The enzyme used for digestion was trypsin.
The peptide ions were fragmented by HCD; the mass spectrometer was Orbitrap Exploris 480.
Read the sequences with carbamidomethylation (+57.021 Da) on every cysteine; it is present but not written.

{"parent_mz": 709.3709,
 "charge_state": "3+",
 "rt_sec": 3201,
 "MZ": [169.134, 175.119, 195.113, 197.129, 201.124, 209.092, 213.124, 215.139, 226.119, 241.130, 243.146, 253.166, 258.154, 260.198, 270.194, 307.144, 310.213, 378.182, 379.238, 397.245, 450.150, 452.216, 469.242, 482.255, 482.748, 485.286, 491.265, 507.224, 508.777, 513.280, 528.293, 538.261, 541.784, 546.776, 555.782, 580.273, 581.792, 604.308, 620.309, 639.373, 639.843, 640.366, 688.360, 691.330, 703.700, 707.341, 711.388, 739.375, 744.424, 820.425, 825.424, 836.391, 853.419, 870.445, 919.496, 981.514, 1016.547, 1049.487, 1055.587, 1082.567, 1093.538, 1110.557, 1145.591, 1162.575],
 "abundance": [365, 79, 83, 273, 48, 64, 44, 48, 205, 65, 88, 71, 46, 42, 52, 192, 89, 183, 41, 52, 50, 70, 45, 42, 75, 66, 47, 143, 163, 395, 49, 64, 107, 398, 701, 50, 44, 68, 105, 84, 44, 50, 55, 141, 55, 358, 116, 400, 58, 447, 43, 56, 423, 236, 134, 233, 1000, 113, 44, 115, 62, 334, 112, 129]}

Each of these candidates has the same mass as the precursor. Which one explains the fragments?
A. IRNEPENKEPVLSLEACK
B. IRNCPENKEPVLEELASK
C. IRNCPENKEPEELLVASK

A, which is IRNEPENKEPVLSLEACK. b and y ions matched to peaks: 19 for A, 1 for B and 1 for C.

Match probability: 0.99
Ions assigned: 307.144: y2; 378.182: y3; 507.224: y4; 620.309: y5; 707.341: y6; 820.425: y7; 919.496: y8; 1016.547: y9; 508.777: y9^2; 1145.591: y10; 270.194: b2; 513.280: b4; 739.375: b6; 853.419: b7; 981.514: b8; 491.265: b8^2; 1110.557: b9; 555.782: b9^2; 604.308: b10^2; 253.166: b2-NH3; 836.391: b7-NH3; 482.255: b8-H2O^2; 482.748: b8-NH3^2; 1093.538: b9-NH3; 546.776: b9-H2O^2; 485.286: a4; 825.424: a7; 1082.567: a9; 703.700: p-NH3^3; 169.134: internal-PV-CO; 197.129: internal-PV; 201.124: internal-LS; 243.146: internal-NK; 310.213: internal-PVL; 397.245: internal-PVLS; 469.242: internal-PENK; 639.373: internal-PVLSLE